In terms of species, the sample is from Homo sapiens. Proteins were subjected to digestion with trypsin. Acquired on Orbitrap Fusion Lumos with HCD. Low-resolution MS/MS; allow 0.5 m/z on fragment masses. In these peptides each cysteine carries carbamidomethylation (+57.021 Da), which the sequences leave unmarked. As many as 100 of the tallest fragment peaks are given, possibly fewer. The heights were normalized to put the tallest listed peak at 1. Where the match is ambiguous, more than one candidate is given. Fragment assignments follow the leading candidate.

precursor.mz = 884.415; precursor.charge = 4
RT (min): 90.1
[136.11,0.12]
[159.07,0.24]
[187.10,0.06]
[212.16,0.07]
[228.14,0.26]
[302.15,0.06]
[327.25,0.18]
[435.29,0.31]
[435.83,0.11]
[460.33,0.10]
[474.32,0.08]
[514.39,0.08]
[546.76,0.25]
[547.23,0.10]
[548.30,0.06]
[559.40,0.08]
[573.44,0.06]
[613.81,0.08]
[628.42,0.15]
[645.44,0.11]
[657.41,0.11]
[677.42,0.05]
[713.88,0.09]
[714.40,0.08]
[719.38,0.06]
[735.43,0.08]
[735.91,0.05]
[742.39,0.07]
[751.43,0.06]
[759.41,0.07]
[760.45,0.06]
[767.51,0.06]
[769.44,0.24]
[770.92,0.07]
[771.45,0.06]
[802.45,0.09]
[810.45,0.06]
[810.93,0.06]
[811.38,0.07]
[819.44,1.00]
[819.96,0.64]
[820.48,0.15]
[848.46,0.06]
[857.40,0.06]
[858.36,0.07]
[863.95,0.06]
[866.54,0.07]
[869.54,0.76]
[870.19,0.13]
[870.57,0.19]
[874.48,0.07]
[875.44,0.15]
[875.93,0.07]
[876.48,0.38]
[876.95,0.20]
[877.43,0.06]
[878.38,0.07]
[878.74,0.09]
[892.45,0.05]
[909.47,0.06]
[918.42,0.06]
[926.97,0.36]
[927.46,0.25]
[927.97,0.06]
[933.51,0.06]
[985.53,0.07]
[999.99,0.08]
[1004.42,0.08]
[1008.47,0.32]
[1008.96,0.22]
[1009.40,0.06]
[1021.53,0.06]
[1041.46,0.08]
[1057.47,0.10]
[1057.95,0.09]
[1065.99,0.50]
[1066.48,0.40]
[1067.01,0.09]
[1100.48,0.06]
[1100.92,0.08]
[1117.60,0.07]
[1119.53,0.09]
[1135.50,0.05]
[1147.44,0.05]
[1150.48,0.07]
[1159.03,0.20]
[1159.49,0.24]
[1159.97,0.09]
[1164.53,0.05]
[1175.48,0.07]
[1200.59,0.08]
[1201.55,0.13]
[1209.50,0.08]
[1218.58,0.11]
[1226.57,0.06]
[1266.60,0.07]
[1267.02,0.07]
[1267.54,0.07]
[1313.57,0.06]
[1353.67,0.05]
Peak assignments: y16 2+ (819.44); y8 (869.54); y20 2+ (1065.99); y17 2+ (876.48); y18 2+ (926.97); y19 2+ (1008.47); y8 2+ (435.29); b2 (228.14); y16 3+ (546.76); imm W (159.07); y21 2+ (1159.49); b3 (327.25); y5 (628.42); b10-NH3 (1201.55); imm Y (136.11); b5 (645.44); y13 2+ (657.41); b10 (1218.58); y14 2+ (713.88); y10 (1041.46); b4 (474.32); y4 (514.39); b6-NH3 (742.39); y15 2+ (770.92); b9 (1117.60); b7 (874.48); b8-NH3 (985.53); b6 (759.41); y13 (1313.57); y12 (1226.57)
Candidate: LNVFK[Carbamyl]NDQDTWDYTNPNLSGQGDPGSNPNKR
Certainty: probable, 85%
PTMs: carbamylation on K5; Protein match: Heterogeneous nuclear ribonucleoprotein L (HNRNPL, P14866); Protein positions: 273-303; Organism: Homo sapiens; Observed mass: 3533.631 Da; Stretches of unproven order: L1-N2, Q8-D9, G20-Q21, G22-D23, P24-S26, P28-R31